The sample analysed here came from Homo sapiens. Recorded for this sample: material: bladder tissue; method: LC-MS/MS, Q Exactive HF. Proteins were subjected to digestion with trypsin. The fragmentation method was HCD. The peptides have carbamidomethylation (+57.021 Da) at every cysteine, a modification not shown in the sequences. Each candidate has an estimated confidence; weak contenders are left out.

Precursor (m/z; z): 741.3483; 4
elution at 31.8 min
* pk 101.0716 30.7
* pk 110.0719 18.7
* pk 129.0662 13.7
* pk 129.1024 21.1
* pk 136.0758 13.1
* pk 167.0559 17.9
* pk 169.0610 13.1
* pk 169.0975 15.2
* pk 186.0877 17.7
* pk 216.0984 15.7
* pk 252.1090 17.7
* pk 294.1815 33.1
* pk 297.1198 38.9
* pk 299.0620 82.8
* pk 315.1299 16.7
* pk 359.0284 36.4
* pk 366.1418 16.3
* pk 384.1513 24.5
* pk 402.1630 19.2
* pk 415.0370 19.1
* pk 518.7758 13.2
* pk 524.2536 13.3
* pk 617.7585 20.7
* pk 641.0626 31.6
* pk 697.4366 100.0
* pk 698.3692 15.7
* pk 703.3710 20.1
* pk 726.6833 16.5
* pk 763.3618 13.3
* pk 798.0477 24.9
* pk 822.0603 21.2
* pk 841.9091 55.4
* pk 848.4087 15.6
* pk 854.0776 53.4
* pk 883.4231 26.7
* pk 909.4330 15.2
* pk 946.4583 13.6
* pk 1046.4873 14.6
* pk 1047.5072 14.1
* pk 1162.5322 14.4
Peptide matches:
1. EGQSPASQAGTQHPPAQATAHSQSSPEFK isolated at M+1 - high, 90%
Modifications: none
Chemical formula: C124H189N39O46
Monoisotopic mass: 2960.3649 Da
Bond coverage: 7 of 28
Taxon: Homo sapiens
Observed mass: 2961.364 Da (M+1 peak)
Residues whose order the peaks leave open: E1-Q3, P5-A6, S7-H13, P14-A20, S22-E27, F28-K29
Peak labels: 101.07: imm. Q, 110.07: imm. H, 129.10: y1-H2O, 169.06: b2-H2O, 294.18: y2, 297.12: b3-H2O, 315.13: b3, 384.15: b4-H2O, 402.16: b4, 798.05: y23+++, 841.91: y16++, 854.08: y25+++, 909.43: y8, 1046.49: y9